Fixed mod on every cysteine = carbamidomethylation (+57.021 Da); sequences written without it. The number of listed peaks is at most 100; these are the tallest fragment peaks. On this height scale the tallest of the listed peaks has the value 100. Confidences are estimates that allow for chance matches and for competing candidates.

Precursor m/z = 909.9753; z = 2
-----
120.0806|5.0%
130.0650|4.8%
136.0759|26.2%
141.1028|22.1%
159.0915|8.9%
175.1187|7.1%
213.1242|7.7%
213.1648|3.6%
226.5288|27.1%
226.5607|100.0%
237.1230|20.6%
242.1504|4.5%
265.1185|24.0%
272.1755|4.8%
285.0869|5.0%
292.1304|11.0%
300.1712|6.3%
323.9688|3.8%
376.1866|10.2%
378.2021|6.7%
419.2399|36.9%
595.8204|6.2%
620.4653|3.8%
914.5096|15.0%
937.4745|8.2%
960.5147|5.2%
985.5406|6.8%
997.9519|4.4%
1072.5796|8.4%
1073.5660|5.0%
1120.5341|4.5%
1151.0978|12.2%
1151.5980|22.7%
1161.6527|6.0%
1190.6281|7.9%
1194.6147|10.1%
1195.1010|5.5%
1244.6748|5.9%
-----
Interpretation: (ac)-AVYQATASAPVNIACIK, probability 90%
Elemental formula: C80H131N21O25S; Mass error: +0.8 ppm; Intensity explained: 17%; Backbone bonds with an ion: 6 of 16; Protein match: Diphosphomevalonate decarboxylase (FOMPIDRAFT_1140388, S8EHV4); Location: 2-18; Order not fixed by the main ion series: A1-V2, Q4-A5, T6-A7, P10-K17
Ion assignments:
136.0759 → Y immonium
213.1242 → b2
376.1866 → b3
914.5096 → y8
985.5406 → y9
1072.5796 → y10
1244.6748 → y12

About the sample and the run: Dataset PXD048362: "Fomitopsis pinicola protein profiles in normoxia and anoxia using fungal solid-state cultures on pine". Organism(s): Fomitopsis pinicola. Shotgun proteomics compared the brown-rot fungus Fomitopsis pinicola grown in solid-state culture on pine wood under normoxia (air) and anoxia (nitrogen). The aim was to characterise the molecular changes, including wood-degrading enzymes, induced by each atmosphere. Proteolytic enzyme: trypsin. Mass spectrometer used: Orbitrap Exploris 480.